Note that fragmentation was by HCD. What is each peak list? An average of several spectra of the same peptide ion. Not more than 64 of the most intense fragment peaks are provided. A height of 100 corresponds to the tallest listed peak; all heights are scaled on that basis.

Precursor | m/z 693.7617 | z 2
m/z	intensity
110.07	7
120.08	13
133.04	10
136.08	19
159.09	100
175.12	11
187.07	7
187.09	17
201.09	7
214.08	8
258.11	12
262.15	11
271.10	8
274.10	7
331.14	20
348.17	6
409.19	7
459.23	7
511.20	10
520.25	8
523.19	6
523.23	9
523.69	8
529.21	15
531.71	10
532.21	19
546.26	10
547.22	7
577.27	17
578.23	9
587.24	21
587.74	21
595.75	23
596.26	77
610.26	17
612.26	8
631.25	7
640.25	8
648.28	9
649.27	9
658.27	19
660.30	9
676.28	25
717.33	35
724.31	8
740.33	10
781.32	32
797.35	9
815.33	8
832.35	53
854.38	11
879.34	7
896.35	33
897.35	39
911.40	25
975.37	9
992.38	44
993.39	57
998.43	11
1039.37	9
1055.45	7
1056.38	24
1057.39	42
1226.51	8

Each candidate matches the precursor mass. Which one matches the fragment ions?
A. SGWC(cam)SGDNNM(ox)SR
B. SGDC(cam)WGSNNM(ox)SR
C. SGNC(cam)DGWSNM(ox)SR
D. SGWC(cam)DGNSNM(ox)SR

D (SGWC(cam)DGNSNM(ox)SR). Counting the matched b and y ions gives 7 for A, 6 for B, 5 for C and 10 for D.

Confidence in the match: confident
Ion assignments: y1 (175.12), y2 (262.15), y3 (409.19), y4 (523.23), y5 (610.26), y6 (724.31), y7 (781.32), y8 (896.35), y9 (1056.38), b3 (331.14), y4-CH4SO (459.23), y5-CH4SO (546.26), y6-CH4SO (660.30), y7-CH4SO (717.33), y8-CH4SO (832.35), y9-CH4SO (992.38), imm. C(cam) (133.04), imm. W (159.09)